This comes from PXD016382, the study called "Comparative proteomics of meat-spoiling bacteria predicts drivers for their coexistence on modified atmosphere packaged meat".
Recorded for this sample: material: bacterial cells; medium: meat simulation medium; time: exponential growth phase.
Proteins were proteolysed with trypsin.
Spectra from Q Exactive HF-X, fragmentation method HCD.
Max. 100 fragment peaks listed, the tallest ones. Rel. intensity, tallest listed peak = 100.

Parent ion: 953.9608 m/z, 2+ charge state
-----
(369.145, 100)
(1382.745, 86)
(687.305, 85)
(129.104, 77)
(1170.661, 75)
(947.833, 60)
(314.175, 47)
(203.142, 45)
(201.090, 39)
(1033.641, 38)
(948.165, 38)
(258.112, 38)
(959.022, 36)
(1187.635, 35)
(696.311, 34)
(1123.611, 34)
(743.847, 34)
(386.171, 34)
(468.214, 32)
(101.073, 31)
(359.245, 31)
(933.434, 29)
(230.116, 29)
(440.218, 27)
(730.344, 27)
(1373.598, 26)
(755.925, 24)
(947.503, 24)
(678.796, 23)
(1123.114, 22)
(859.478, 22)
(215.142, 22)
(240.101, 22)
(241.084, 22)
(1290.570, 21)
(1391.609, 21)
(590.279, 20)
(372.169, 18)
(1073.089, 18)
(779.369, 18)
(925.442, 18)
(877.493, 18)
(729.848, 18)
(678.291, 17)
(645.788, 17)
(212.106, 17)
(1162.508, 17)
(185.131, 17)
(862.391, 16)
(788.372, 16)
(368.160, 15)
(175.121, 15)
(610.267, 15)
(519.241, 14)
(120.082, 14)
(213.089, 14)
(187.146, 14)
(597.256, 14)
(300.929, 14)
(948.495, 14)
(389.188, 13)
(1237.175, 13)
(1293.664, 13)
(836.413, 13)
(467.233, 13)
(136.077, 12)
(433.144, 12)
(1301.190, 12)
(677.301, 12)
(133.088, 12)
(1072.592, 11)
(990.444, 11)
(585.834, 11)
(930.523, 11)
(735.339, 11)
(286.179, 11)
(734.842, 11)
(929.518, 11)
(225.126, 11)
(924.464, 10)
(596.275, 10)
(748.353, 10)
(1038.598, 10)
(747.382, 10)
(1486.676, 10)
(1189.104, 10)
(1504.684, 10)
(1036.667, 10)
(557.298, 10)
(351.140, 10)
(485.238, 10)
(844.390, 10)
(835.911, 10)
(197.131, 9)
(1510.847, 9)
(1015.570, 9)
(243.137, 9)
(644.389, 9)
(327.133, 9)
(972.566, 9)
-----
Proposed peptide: SFHFASANAGGDGATIAELA
Probability correct: 99%
Mods: none
Calculated monoisotopic mass: 1905.8857 Da
Precursor error: +11.2 ppm
Explained intensity: 30%
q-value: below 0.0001
Protein: Endonuclease MutS2 (mutS2, A0A9Q3XTJ0)
Residues: 782-801
Interpreted peaks:
b15-H2O++	687.305
y3-H2O	314.175
y2	203.142
b15++	696.311
b16-H2O++	743.847
b9	933.434
ASA internal	230.116
b7-H2O	730.344
b15-H2O	1373.598
b14	1290.570
b15	1391.609
b5	590.279
b3	372.169
b17-H2O++	779.369
b14++	645.788
ASA-H2O internal	212.106
b12	1162.508
y2-H2O	185.131
b8	862.391
b17++	788.372
b13++	610.267
b4	519.241
immonium F	120.082
b6	677.301
b10	990.444
ATI internal	286.179
b7	748.353
b16-H2O	1486.676
b16	1504.684
b8-H2O	844.390
Likely co-fragmented peptide: QEQVETNIYGSVKPDPTLSQAVDIAR/3 at m/z 953.50, with y1 175.121, b2 258.112, y3 359.245, b3 386.171, b4 485.238, y8 859.478, y11 1170.661, y13 1382.745, y14 1510.847